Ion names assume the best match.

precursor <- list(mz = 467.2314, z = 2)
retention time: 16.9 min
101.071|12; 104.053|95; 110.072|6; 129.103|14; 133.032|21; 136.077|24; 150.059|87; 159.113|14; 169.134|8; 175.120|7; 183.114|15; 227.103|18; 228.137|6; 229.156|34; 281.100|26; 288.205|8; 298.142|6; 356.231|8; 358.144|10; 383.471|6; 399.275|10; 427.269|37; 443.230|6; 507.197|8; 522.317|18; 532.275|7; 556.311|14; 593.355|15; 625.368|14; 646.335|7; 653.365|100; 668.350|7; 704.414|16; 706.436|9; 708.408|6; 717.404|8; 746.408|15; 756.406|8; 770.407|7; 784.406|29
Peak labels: 104.053 (imm M); 150.059 (y1+); 183.114 (b2-NH3+); 227.103 (internal PE); 228.137 (internal AGV); 281.100 (y2+); 298.142 (internal APE); 356.231 (b4+); 358.144 (internal PEM); 399.275 (a5+); 427.269 (b5+); 507.197 (y4+); 625.368 (a7+); 653.365 (b7+); 756.406 (a8+); 784.406 (b8+)
Putative peptide: KAGVAPEMM, 0.95
Modifications: none; Elemental formula: C39H68N10O12S2; Theoretical neutral mass: 932.4460 Da; Precursor error: +2.4 ppm; Share of listed intensity explained: 62%; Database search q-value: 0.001; From protein: Dihydroxy-acid dehydratase (ilvD, A0A6N7INU7); Neutral mass: 932.448 Da; Stretches of unproven order: K1-V4, P6-E7

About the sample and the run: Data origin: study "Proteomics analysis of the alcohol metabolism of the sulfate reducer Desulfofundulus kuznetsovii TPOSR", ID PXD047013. Taxonomy: Desulfofundulus sp. TPOSR. Sample details: strain: TPOSR (DSM 110707); genome: GCF_011393055.1; material: cells; treatment: methanol (20 mM) as electron donor; time: mid-exponential phase. Protease for the digest: trypsin. Measured on Orbitrap Exploris 480 (HCD).